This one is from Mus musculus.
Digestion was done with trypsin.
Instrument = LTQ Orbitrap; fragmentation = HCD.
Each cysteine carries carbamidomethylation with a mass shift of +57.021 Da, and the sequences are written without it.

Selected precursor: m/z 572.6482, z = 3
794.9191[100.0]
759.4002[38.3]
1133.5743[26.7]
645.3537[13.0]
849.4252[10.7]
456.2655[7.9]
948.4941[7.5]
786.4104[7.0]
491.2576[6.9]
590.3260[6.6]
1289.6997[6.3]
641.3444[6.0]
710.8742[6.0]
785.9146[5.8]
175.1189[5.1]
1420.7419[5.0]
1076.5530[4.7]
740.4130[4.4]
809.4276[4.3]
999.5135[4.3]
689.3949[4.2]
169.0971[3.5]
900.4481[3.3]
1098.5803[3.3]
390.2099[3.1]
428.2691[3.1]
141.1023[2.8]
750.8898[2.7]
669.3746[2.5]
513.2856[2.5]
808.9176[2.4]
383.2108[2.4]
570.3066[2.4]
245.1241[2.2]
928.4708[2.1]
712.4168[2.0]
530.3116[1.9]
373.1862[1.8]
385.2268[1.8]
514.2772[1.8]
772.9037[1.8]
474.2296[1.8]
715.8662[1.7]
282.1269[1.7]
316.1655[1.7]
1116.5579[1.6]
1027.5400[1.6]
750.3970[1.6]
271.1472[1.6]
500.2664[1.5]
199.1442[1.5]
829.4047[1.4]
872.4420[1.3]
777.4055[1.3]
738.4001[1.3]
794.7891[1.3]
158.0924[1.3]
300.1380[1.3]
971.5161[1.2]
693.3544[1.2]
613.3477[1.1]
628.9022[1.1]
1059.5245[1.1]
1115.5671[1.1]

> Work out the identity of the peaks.
175.1189 -> y1 | 390.2099 -> y4 | 491.2576 -> y5 | 590.3260 -> y6 | 689.3949 -> y7 | 849.4252 -> y8 | 948.4941 -> y9 | 1076.5530 -> y10 | 1133.5743 -> y11 | 1289.6997 -> y12 | 645.3537 -> y12(2+) | 1420.7419 -> y13 | 710.8742 -> y13(2+) | 759.4002 -> y14(2+) | 794.9191 -> y15(2+) | 199.1442 -> b2 | 1027.5400 -> b9 | 514.2772 -> b9(2+) | 613.3477 -> b11(2+) | 158.0924 -> y1-NH3 | 245.1241 -> y2-NH3 | 316.1655 -> y3-NH3 | 373.1862 -> y4-NH3 | 474.2296 -> y5-NH3 | 1059.5245 -> y10-NH3 | 1115.5671 -> y11-H2O | 1116.5579 -> y11-NH3 | 750.3970 -> y14-H2O(2+) | 750.8898 -> y14-NH3(2+) | 785.9146 -> y15-H2O(2+) | 786.4104 -> y15-NH3(2+) | 141.1023 -> int AP-CO | 169.0971 -> int AP | 300.1380 -> int APM | 385.2268 -> int PMK[Dimethyl] | 456.2655 -> int APMK[Dimethyl] | 570.3066 -> int PMK[Dimethyl]GQ | 669.3746 -> int PMK[Dimethyl]GQV

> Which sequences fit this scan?
[Dimethyl]-VAPMK[Dimethyl]GQVCVVTGASR (prob. 90%)

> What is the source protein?
Dehydrogenase/reductase SDR family member 1 (Dhrs1, Q99L04), residues 2 to 17.

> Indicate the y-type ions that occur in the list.
y1, y4, y5, y6, y7, y8, y9, y10, y11, y12, y13, y14 and y15.

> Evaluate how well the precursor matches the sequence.
We calculate m/z 572.6480, so the error is +0.3 ppm.